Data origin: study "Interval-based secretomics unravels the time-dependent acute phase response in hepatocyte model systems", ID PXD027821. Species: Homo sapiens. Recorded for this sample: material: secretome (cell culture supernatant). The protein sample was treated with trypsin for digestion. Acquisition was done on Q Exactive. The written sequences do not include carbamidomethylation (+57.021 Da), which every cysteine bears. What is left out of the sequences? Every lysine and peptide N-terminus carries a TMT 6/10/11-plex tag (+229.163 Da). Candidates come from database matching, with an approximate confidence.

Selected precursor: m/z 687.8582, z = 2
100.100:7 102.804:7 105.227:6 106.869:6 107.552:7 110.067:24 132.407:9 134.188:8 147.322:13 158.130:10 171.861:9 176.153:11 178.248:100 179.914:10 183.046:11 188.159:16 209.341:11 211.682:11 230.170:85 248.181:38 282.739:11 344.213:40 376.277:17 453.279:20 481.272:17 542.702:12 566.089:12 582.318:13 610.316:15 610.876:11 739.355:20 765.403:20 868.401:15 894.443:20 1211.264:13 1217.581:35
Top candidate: NHEEEMK, near certain, 99%
Formula: C52[13C]8H97N13[15N]2O19S
Precursor error: +0.3 ppm
Cleavages seen: 6 of 6
Measured neutral mass: 1373.702 Da
Annotated peaks:
| m/z | ion |
|---|---|
| 230.170 | whole tag |
| 344.213 | b1 |
| 376.277 | y1 |
| 453.279 | a2 |
| 481.272 | b2 |
| 582.318 | a3 |
| 610.316 | b3 |
| 739.355 | b4 |
| 765.403 | y4 |
| 868.401 | b5 |
| 894.443 | y5 |